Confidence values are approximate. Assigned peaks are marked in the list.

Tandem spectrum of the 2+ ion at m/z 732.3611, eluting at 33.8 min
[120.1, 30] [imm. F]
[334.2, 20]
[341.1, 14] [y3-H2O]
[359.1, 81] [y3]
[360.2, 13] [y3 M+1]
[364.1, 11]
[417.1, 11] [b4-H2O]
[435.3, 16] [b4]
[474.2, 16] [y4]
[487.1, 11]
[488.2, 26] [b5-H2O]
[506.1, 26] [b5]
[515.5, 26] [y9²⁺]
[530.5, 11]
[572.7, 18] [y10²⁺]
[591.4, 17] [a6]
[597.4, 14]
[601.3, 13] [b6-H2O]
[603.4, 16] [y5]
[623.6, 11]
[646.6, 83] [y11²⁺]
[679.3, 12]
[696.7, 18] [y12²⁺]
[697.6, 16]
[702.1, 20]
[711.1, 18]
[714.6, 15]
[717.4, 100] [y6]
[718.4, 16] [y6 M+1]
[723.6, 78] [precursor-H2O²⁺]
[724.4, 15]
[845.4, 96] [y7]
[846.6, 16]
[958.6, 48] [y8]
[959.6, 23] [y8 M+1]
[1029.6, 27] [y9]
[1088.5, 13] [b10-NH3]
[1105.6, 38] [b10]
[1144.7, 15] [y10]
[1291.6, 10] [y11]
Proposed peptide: ATFDALKNEDSPR, probability 0.99
Modified residues: none
Molecular formula: C62H98N18O23
Precursor error: +1.7 ppm
Matched intensity: 82%
Cleavages seen: 10 of 12
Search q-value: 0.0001
Order taken from the database: S11-R13

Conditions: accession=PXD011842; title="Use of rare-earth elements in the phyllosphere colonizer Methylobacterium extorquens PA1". Sample: Methylorubrum extorquens PA1. Sample conditions: strain: PA1; material: bacterial cells; setting: in planta (Arabidopsis thaliana phyllosphere). Enzyme used for proteolysis: trypsin. Instrument used: Orbitrap Fusion. Fragmentation used: HCD. Fragment m/z values are accurate only to about 0.5.